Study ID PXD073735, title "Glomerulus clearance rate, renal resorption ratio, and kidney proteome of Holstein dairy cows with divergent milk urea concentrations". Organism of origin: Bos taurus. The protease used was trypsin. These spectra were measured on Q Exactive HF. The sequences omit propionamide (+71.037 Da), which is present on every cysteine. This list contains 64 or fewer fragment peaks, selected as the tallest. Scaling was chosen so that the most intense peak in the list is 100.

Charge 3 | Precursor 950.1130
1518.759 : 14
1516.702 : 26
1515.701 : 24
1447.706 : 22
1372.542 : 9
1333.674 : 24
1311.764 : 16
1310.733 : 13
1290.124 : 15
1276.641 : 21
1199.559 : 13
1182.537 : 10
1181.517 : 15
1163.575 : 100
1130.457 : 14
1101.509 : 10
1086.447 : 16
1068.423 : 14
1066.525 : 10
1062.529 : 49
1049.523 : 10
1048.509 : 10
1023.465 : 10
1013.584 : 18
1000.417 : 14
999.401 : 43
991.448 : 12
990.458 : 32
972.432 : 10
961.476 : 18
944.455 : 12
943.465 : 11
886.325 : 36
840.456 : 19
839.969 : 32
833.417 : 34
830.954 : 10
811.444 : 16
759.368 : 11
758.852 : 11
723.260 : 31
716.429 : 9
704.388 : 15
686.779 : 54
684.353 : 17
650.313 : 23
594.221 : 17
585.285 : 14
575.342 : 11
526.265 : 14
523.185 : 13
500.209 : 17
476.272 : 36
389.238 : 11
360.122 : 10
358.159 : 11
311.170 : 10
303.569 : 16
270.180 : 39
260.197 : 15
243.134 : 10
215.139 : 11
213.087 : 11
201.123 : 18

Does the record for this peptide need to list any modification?
Yes. Modification list: oxidation on M5.

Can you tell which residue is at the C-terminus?
The residue is lysine (K).

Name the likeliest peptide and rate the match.
SIPDM[Oxidation]YAEYLMANGLTTQEEVSEIK
Match probability: 99%
Could also be: none

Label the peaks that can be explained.
201.123	b2
213.087	int. PD
215.139	int. LT
243.134	int. EI
260.197	y2
270.180	a3
358.159	int. EEV
360.122	int. PDM[Oxidation]
389.238	y3
476.272	y4
523.185	int. PDM[Oxidation]Y
575.342	y5
594.221	int. PDM[Oxidation]YA
704.388	y6
723.260	int. PDM[Oxidation]YAE
833.417	y7
943.465	y8-H2O
944.455	precursor-NH3(3+)
961.476	y8
1062.529	y9
1068.423	b9-H2O
1086.447	b9
1163.575	y10
1181.517	b10-H2O
1276.641	y11
1333.674	y12
1447.706	y13
1518.759	y14